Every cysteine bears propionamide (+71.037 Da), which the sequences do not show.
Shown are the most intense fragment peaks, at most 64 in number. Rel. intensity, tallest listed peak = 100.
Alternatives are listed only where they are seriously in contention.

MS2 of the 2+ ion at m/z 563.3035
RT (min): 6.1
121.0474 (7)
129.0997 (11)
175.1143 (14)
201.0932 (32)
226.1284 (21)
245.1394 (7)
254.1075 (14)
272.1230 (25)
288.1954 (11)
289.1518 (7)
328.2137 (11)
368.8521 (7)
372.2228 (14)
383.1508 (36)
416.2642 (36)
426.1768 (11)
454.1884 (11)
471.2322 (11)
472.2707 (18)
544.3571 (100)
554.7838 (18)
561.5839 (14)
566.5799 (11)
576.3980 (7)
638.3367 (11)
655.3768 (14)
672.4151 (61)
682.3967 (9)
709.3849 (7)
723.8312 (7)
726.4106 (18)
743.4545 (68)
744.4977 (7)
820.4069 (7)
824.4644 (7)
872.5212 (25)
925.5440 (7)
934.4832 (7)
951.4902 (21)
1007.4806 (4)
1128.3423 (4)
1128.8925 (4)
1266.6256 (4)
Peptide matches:
1. [Gln->pyro-Glu]-QAAEAQKQLR (almost certain)
Modifications: cyclisation to pyroglutamate on the N-terminus | Chemical formula: C47H80N16O16 | Precursor error: -1.2 ppm | Explained intensity: 54% | Bonds covered: 6 of 9 | Residues whose order the peaks leave open: Q1-A2, A3-E4, Q8-L9
Assignments: 272.12 (AAE internal); 383.15 (b4); 416.26 (y3); 454.19 (b5); 472.27 (y8^2); 544.36 (y4); 554.78 (precursor-NH3^2); 672.42 (y5); 743.45 (y6); 820.41 (b8-H2O); 951.49 (b9)

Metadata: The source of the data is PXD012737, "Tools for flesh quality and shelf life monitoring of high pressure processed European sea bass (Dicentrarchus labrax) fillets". Source organism: Dicentrarchus labrax. Digestion of the proteins employed trypsin. Which instrument? TripleTOF 5600.